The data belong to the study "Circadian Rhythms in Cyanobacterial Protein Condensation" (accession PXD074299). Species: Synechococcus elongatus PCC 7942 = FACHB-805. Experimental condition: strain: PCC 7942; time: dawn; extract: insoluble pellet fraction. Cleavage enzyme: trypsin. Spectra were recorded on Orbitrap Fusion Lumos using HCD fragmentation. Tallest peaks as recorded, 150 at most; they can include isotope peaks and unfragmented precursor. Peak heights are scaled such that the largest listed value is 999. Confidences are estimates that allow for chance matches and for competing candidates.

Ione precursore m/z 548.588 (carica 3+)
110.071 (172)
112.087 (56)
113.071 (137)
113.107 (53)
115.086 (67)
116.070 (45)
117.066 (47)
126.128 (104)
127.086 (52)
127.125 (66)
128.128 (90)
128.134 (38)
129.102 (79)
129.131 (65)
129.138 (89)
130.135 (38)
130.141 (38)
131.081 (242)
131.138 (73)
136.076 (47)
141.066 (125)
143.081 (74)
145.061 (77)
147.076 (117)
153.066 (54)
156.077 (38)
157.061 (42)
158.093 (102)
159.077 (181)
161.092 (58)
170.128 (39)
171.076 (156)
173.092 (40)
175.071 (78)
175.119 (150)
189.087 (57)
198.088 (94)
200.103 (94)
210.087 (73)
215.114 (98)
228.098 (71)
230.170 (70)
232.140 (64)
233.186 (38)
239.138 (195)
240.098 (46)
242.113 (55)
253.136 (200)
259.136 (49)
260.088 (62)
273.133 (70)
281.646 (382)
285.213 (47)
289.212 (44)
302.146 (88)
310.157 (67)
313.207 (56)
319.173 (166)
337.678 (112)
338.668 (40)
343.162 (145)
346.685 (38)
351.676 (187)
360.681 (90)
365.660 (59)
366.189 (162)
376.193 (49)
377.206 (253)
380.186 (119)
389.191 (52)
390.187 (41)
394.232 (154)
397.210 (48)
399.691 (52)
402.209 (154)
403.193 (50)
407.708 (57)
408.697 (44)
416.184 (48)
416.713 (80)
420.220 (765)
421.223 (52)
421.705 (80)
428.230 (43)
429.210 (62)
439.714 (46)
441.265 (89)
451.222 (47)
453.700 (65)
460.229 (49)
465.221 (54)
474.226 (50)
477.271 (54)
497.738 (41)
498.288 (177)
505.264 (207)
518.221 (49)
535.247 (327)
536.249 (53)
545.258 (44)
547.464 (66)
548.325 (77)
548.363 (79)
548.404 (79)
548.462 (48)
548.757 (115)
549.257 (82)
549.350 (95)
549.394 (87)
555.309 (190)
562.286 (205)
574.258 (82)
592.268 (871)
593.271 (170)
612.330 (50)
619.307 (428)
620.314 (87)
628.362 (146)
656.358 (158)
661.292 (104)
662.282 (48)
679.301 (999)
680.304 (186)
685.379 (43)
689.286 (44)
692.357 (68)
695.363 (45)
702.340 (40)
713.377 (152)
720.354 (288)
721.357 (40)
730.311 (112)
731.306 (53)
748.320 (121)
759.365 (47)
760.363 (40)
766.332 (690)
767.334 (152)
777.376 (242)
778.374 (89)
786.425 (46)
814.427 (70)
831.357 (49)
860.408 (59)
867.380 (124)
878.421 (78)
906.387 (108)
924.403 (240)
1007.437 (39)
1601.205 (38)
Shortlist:
- (+229.16)-M(+15.99)QGGTGTSSGDTSGR, probability 99%
Elemental formula: C59[13C]4H107N20[15N]O28S; Theoretical neutral mass: 1642.7420 Da; Intensity explained: 65%; Bonds covered: 14 of 14; Order not shown by the fragments: none
Interpreted peaks: 679.30 (y7); 592.27 (y6); 420.22 (y4); 766.33 (y8); 619.31 (b4); 535.25 (y5); 720.35 (b5); 377.21 (b1); 777.38 (b6); 131.08 (internal GT-28); 924.40 (y10); 505.26 (b2); 562.29 (b3); 555.31 (b4-64); 680.30 (y7 M+1); 159.08 (internal GT); 498.29 (b3-64); 593.27 (y6 M+1); 319.17 (y3); 656.36 (b5-64); 171.08 (internal TS-18); 402.21 (y4-18); 713.38 (b6-64); 767.33 (y8 M+1); 175.12 (y1); 141.07 (internal GT-18); 867.38 (y9); 748.32 (y8-18); 147.08 (internal SS-28); 906.39 (y10-18); 661.29 (y7-18); 126.13 (tag reporter); 158.09 (y1-17); 215.11 (y2-17); 128.13 (tag reporter); 129.14 (tag reporter); 778.37 (b6 M+1); 441.27 (b2-64); 302.15 (y3-17); 620.31 (b4 M+1); 574.26 (y6-18); 878.42 (b7); 175.07 (internal SS); 145.06 (internal SG); 131.14 (tag reporter); 814.43 (b7-64); 230.17 (whole tag); 692.36 (a5); 127.13 (tag reporter); 129.13 (tag reporter); 453.70 (y10-18(2+)); 232.14 (y2); 260.09 (internal SGD); 860.41 (b7-18); 161.09 (internal TS-28); 189.09 (internal TS); 112.09 (immonium R-17); 477.27 (a2); 536.25 (y5 M+1); 421.22 (y4 M+1); 403.19 (y4-17); 518.22 (y5-17); 759.37 (b6-18); 117.07 (internal SG-28); 545.26 (b3-17); 157.06 (internal SS-18); 702.34 (b5-18); 721.36 (b5 M+1); 760.36 (b6-18 M+1); 1007.44 (y11-18); 130.14 (tag reporter); 130.14 (tag reporter); 128.13 (tag reporter)